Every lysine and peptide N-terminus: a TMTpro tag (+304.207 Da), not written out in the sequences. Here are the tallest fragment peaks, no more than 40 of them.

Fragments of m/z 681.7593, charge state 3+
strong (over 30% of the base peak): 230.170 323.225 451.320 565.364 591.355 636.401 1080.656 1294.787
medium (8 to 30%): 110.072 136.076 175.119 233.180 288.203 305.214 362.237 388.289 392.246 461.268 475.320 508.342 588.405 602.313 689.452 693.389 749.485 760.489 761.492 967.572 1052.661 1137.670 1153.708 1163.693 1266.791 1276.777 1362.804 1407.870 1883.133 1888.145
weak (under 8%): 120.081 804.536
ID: SLEKDIQGLK (confidence 0.90)
PTMs: only the fixed ones
Formula: C73[13C]21H162N16[15N]6O26
Source protein: Cilia- and flagella-associated protein 57 (CFAP57, Q96MR6)
Protein's organism: Homo sapiens
Measured neutral mass: 2042.256 Da
Residues the ladder does not order: L2-D5, Q7-L9
Annotated peaks:
mz,ion
451.320,y1
591.355,b5(2+)
1294.787,b6
305.214,whole tag
749.485,y4
1163.693,b5-H2O
1266.791,a6
1276.777,b6-H2O
392.246,b1

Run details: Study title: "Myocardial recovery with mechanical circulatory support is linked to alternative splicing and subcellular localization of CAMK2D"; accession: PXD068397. The sample originates from Homo sapiens. The proteins were cleaved with trypsin. The instrument was Q Exactive HF-X. These are deconvoluted peaks, so an ion of higher charge, the precursor included, can appear at its 1+ m/z.